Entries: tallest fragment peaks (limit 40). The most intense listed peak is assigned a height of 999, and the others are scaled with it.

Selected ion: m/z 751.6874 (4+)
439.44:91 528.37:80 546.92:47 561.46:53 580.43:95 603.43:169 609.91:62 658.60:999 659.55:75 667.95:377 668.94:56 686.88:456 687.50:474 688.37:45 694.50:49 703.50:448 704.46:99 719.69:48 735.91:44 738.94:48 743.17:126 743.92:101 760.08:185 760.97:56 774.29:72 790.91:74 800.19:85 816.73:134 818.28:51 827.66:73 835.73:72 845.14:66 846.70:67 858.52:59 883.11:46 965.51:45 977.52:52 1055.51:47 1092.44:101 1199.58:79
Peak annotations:
561.46	y6^2+
603.43	b8^2+
609.91	y7^2+
658.60	y8^2+
667.95	b9^2+
686.88	y9^2+
694.50	b10-H2O^2+
703.50	b10^2+
743.17	y10^2+
760.08	b11^2+
800.19	y11^2+
816.73	b12^2+
835.73	y12^2+
845.14	b13^2+
977.52	b6
1092.44	b7
Best match: [+229.1629]-EVINYEDIEALIGPPPHGPK[+229.1629]K[+229.1629]
Conf.: 99%
Modified residues: a TMT 6/10/11-plex tag on the N-terminus, a TMT 6/10/11-plex tag on K20 and a TMT 6/10/11-plex tag on K21 | Formula: C130[13C]12H226N29[15N]3O38 | Calculated mass: 3002.7049 Da | Error: +5.2 ppm | Cleavages seen: 10 of 20 | Measured neutral mass: 3002.720 Da | Order not shown by the fragments: E1-E6, P16-K21

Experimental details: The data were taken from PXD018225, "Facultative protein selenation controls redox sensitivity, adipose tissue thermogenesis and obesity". The biological material was derived from Mus musculus. Proteins were proteolysed with trypsin. Data were collected with CID fragmentation on LTQ Orbitrap Velos. Fragment masses are of low resolution, good to about 0.5 m/z.